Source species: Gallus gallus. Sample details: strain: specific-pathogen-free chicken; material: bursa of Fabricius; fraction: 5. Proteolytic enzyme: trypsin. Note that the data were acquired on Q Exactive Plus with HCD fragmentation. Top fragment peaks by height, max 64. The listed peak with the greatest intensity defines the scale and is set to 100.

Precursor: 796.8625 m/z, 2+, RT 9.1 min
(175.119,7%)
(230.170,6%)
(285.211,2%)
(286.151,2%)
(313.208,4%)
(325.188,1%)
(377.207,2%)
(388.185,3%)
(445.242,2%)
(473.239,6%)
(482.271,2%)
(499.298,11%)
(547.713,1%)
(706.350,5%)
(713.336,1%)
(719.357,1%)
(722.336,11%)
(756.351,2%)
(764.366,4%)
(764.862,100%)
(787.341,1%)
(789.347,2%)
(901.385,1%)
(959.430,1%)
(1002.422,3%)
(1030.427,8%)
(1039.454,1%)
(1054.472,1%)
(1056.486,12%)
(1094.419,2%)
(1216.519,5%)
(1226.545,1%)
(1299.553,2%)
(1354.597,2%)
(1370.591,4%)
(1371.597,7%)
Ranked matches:
- [TMT6plex]-M[Oxidation]C[Carbamidomethyl]PGC[Carbamidomethyl]NEPVQR [99%]
Modified residues: a TMT 6/10/11-plex tag on the N-terminus, oxidation on M1, carbamidomethylation on C2 and carbamidomethylation on C5 | Theoretical neutral mass: 1591.7108 Da | Share of listed intensity explained: 75% | Backbone bonds with an ion: 5 of 10 | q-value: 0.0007 | Protein: E3 ubiquitin-protein ligase Hakai (CBLL1, Q5ZHZ4) | Protein positions: 144-154 | Precursor neutral mass: 1591.710 Da | Stretches of unproven order: G4-E7, P8-Q10
Interpreted peaks: 175.119 [y1+]; 230.170 [cleaved tag]; 286.151 [y2-NH3+]; 377.207 [b1+]; 473.239 [b2-CH4SO+]; 482.271 [y4-NH3+]; 499.298 [y4+]; 764.862 [prec-CH4SO++]; 787.341 [b5-CH4SO+]; 901.385 [b6-CH4SO+]; 959.430 [y8+]; 1030.427 [b7-CH4SO+]; 1039.454 [y9-NH3+]; 1056.486 [y9+]; 1094.419 [b7+]; 1216.519 [y10+]; 1226.545 [b9-CH4SO+]; 1354.597 [b10-CH4SO+]